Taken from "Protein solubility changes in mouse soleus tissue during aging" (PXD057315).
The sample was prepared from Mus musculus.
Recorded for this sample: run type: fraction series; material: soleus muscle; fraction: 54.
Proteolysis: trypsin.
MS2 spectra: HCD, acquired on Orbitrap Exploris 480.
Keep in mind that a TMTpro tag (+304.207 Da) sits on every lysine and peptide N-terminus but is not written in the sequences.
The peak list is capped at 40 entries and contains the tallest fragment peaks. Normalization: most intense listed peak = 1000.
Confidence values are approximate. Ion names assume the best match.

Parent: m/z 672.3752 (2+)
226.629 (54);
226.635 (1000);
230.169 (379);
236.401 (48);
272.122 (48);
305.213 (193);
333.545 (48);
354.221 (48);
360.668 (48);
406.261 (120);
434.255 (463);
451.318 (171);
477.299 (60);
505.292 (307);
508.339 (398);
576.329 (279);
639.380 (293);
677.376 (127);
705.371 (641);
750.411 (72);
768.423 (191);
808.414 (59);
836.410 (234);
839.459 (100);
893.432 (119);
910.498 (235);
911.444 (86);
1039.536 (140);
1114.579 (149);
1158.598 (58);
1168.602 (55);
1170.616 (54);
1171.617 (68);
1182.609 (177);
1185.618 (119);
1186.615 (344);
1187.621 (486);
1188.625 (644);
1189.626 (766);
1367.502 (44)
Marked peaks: 451.318 -> y1 | 508.339 -> y2 | 639.380 -> y3 | 768.423 -> y4 | 839.459 -> y5 | 910.498 -> y6 | 434.255 -> b1 | 505.292 -> b2 | 576.329 -> b3 | 705.371 -> b4 | 836.410 -> b5 | 893.432 -> b6 | 750.411 -> y4-H2O | 406.261 -> a1 | 477.299 -> a2 | 677.376 -> a4 | 808.414 -> a5 | 272.122 -> int AAE | 305.213 -> whole tag
Ranked matches:
- EAAEMGK (99%)
Modified residues: only the fixed ones
Elemental formula: C45[13C]14H100N10[15N]4O18S
Error: -4.0 ppm
Share of listed intensity explained: 46%
Order not fixed by the main ion series: none